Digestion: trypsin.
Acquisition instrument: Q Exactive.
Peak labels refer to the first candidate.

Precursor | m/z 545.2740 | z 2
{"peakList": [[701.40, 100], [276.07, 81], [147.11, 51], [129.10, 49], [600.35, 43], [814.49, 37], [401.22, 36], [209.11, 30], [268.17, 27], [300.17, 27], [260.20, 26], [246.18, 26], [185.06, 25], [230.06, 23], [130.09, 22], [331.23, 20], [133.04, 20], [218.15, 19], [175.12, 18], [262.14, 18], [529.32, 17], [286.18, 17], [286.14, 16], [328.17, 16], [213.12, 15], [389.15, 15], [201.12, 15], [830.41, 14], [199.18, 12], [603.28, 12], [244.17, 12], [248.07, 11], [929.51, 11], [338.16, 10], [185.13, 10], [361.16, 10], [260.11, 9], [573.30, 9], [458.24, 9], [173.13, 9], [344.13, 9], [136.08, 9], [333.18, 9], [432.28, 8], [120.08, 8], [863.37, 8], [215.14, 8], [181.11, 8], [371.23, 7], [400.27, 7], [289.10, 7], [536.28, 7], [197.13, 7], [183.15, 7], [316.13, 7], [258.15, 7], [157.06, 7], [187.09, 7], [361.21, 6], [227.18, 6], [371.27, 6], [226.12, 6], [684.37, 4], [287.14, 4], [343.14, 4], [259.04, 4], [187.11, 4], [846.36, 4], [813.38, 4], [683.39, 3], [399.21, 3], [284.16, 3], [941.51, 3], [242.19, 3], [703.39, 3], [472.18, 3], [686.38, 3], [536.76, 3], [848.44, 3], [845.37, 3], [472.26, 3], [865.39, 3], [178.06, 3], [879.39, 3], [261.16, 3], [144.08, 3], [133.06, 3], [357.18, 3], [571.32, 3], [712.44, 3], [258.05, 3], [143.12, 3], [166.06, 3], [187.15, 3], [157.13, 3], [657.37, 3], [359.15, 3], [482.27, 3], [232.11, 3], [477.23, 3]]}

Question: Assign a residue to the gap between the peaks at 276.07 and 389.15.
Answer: With a residue mass of 113.08, leucine or isoleucine (L/I) matches the gap of 113.08.

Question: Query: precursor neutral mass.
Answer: 1088.533 Da, i.e. (m/z − 1.00728) × 2.

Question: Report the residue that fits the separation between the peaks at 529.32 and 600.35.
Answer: Here the gap is 71.03, a match for alanine (A) with its residue mass of 71.04.

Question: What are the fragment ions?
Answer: {"y1-H2O": 129.10, "y1-NH3": 130.09, "a1": 133.04, "y1": 147.11, "y2": 244.17, "a2": 248.07, "b2-H2O": 258.05, "int(ITA-H2O)": 268.17, "b2": 276.07, "int(ITA)": 286.18, "a3": 361.16, "b3": 389.15, "y3": 400.27, "int(TAER)": 458.24, "b4-H2O": 472.18, "y4": 529.32, "precursor-H2O²⁺": 536.28, "precursor-NH3²⁺": 536.76, "y5": 600.35, "y6-H2O": 683.39, "y6-NH3": 684.37, "y6": 701.40, "y7": 814.49, "b7": 846.36, "y8": 929.51}

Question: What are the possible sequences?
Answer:
1. C[Carbamidomethyl]DITAERPK	very strong, 99%